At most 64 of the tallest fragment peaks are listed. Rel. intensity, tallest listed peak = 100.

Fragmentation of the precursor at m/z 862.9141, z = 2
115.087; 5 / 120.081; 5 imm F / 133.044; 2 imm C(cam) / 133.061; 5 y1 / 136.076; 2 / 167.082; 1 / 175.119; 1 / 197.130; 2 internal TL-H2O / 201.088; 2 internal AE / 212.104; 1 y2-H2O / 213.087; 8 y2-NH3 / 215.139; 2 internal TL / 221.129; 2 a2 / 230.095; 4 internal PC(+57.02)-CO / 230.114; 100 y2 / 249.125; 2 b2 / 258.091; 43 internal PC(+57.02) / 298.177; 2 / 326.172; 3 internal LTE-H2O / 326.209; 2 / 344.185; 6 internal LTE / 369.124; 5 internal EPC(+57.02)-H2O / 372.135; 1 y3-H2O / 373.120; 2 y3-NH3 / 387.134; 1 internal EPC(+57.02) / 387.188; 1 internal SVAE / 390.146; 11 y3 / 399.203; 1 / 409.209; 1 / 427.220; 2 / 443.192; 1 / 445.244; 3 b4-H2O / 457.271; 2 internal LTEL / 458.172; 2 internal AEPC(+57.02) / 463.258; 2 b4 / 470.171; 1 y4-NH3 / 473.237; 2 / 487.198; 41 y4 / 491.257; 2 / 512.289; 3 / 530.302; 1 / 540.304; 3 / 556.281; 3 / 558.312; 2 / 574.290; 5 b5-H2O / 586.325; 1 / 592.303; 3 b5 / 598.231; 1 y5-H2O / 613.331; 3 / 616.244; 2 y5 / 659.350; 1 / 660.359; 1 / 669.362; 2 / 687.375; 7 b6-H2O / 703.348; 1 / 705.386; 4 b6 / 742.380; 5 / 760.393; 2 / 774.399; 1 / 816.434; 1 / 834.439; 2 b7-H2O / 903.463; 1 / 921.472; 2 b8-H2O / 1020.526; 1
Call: FTLTELFSVAEPC(+57.02)PN (high)
PTMs: carbamidomethylation on C13; Formula: C78H117N17O25S; Calculated monoisotopic mass: 1723.8127 Da; Precursor mass error: +0.5 ppm; Explained intensity: 83%; Taxon: Trypanosoma brucei

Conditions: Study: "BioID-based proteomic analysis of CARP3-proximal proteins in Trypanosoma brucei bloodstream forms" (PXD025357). Organism(s): Trypanosoma brucei. Experimental condition: material: cells; time: bloodstream form. The protease used was trypsin. These spectra were measured on Q Exactive. Where isotope peaks gave a fragment's charge, it was converted to its singly charged m/z.